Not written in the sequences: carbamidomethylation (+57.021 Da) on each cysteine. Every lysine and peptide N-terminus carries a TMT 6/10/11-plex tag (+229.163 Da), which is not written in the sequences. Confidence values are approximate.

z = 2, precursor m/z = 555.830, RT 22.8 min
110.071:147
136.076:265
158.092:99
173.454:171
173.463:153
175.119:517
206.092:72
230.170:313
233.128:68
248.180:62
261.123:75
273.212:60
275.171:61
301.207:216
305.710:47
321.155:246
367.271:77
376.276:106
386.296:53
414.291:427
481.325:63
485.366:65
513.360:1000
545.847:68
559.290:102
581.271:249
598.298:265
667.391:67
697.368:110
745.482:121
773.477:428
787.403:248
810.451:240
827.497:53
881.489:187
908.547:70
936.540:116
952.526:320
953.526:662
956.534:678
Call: ALVPYYR (very high)
Formula: C51[13C]4H84N11[15N]O12 | Calculated monoisotopic mass: 1109.6436 Da | Cleavages seen: 5 of 6 | Neutral mass: 1109.645 Da
Fragment matches: {"imm. Y": 136.076, "y1-NH3": 158.092, "y1": 175.119, "tag ion": 230.170, "int(PY-CO)": 233.128, "int(PY)": 261.123, "a1": 273.212, "b1": 301.207, "y2-NH3": 321.155, "a2": 386.296, "b2": 414.291, "a3": 485.366, "b3": 513.360, "y4-NH3": 581.271, "y4": 598.298, "y5": 697.368, "a5": 745.482, "b5": 773.477, "y6": 810.451, "a6": 908.547, "b6": 936.540}

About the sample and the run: Source species: Homo sapiens. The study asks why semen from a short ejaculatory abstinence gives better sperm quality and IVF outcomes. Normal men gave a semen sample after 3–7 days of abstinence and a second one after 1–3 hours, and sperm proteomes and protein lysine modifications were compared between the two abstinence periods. The sample: material: sperm from semen; clinical group: normal. Digested with trypsin. The instrument was Orbitrap Fusion, and the fragmentation method was HCD.